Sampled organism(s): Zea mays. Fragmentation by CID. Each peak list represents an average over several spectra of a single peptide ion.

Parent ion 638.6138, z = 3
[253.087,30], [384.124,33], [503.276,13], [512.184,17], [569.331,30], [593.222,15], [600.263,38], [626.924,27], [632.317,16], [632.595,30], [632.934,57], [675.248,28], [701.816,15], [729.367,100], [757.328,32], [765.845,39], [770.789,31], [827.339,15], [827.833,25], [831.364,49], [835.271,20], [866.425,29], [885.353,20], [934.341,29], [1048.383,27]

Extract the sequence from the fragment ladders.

The neutral mass of the precursor (m/z 638.6138, 3+) is 1912.820 Da.

y ladder as read from the C-terminus, with water plus a proton (19.018) as the base:
y? 503.276: +484.258 = a stretch that the mass alone does not identify
y? 632.317: +129.041 = E
y? 729.367: +97.050 = P
y? 866.425: +137.058 = H
The whole peptide (MH+) lies 1047.40 above the last y ion, matching a stretch that the mass alone does not identify

Reading from the N-terminal end, the b series starts at a proton (1.007):
b2 253.087: +252.080 = perhaps D + H (order unknown)
b3 384.124: +131.037 = M
b4 512.184: +128.060 = Q
b5 675.248: +163.064 = Y
b? 835.271: +160.023 = perhaps C + G (order unknown)
b? 934.341: +99.070 = V
b? 1048.383: +114.042 = N

These steps get as far as [252.080 Da]MQY[160.023 Da]VNHPE[484.258 Da], leaving the gaps open.

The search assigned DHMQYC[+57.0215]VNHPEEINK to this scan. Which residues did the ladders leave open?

Gap 252.080 -> DH (252.086)
Gap 160.023 -> C[+57.0215] (160.031)
Gap 484.258 -> EINK (484.265)
Its calculated mass is 1912.820 Da, and the precursor gives 1912.820.

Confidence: 99%
Peak assignments:
m/z 729.37: y6+
m/z 632.93: precursor-NH3+++
m/z 831.36: y13++
m/z 765.85: y12++
m/z 600.26: y14+++
m/z 384.12: b3+
m/z 757.33: y12-NH3++
m/z 770.79: b12++
m/z 253.09: b2+
m/z 632.60: precursor-H2O+++
m/z 934.34: b7+
m/z 866.43: y7+
m/z 675.25: b5+
m/z 1048.38: b8+
m/z 827.83: b13++ iso1
m/z 835.27: b6+
m/z 512.18: b4+
m/z 632.32: y5+
m/z 827.34: b13++
m/z 701.82: y11++
m/z 593.22: b9++
m/z 503.28: y4+